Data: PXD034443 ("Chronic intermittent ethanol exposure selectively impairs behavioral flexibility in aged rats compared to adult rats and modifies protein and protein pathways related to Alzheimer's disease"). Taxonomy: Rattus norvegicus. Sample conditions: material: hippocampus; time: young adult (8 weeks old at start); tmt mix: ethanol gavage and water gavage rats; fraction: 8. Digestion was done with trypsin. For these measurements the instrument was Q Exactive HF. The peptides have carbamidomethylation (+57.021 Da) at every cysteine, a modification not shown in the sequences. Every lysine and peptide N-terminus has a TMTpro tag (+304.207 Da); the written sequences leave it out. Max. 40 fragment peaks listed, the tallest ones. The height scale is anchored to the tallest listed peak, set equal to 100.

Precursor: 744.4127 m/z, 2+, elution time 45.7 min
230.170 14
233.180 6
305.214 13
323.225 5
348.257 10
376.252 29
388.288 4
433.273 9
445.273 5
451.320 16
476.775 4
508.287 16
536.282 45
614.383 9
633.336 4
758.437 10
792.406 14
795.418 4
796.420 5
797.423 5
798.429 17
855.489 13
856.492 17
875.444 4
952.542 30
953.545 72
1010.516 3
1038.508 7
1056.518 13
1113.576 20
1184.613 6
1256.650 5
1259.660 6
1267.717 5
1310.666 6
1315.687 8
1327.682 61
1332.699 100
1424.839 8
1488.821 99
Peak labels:
- 451.320: y1 +K
- 614.383: y2 +Y
- 758.437: y4 +GS
- 855.489: y5 +P
- 952.542: y6 +P
- 476.775: y6²⁺
- 376.252: b1 +A
- 536.282: b2 +C
- 633.336: b3 +P
- 348.257: a1
- 508.287: a2
- 305.214: intact tag
Putative IDs:
  ACPPGSYK (very strong, 99%)
PTMs: only the fixed ones; Elemental formula: C54[13C]14H108N12[15N]4O18S; Theoretical neutral mass: 1486.8099 Da; Share of listed intensity explained: 27%; Cleavages seen: 6 of 7; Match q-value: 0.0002; Protein: Ephrin type-B receptor 3 (Ephb3, A6JS76); Precursor neutral mass: 1486.811 Da; Order not shown by the fragments: G5-S6